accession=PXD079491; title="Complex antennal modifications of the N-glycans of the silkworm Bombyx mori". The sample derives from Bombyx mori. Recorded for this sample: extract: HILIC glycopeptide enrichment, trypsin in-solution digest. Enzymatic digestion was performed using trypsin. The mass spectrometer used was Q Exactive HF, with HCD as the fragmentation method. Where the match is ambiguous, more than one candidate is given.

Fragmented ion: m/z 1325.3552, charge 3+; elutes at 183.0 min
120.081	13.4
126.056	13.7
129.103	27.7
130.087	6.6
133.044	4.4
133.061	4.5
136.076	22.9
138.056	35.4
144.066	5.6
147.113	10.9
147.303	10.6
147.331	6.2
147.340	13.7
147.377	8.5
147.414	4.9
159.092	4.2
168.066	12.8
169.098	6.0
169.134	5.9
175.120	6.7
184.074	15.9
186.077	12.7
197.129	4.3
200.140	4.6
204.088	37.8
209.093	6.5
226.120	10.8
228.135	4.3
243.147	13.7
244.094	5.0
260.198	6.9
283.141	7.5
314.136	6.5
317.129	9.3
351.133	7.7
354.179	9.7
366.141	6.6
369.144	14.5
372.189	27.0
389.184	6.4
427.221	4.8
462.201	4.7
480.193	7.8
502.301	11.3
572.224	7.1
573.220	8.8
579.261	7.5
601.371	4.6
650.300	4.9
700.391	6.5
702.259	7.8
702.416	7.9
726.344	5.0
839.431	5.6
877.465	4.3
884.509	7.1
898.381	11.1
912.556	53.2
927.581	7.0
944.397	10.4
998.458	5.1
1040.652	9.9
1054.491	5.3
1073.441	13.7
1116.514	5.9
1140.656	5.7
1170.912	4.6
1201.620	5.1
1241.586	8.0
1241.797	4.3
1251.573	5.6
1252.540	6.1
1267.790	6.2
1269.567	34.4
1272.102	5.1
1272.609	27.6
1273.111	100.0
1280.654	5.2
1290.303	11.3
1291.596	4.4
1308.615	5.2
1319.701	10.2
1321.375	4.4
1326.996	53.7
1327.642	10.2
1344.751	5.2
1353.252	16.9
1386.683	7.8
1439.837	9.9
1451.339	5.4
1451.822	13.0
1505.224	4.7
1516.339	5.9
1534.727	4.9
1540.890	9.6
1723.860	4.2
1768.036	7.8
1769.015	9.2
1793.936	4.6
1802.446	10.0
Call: NKEPSGSEDEPVPSEIANNLVNLTGDNLKPLTVNQIK
Probability: 90%
Elemental formula: C170H281N47O62
Calculated monoisotopic mass: 3973.0280 Da
Precursor error: +4.0 ppm
Matched intensity: 31%
Cleavages seen: 17 of 36
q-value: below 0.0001
Measured neutral mass: 3973.044 Da
Order not fixed by the main ion series: N1-K2, P4-D9, P11-V12, P13-L20, N22-L23, G25-D26, N27-L28, P30-L31, N34-Q35
Fragment matches: {"y1-18": 129.103, "y1-17": 130.087, "y1": 147.113, "b2-17": 226.120, "b2": 243.147, "y2": 260.198, "internal EPS": 314.136, "b3-18": 354.179, "b3": 372.189, "internal PSEI": 427.221, "y4": 502.301, "internal PSGSED": 573.220, "y5": 601.371, "y6": 702.416, "y16^2+": 884.509, "y8": 912.556, "b9": 944.397, "y9": 1040.652, "b20^2+": 1054.491, "b10": 1073.441, "b12-17": 1252.540, "y11": 1267.790, "b12": 1269.567, "y25-17^2+": 1344.751, "y25^2+": 1353.252, "y13": 1439.837, "y14": 1540.890}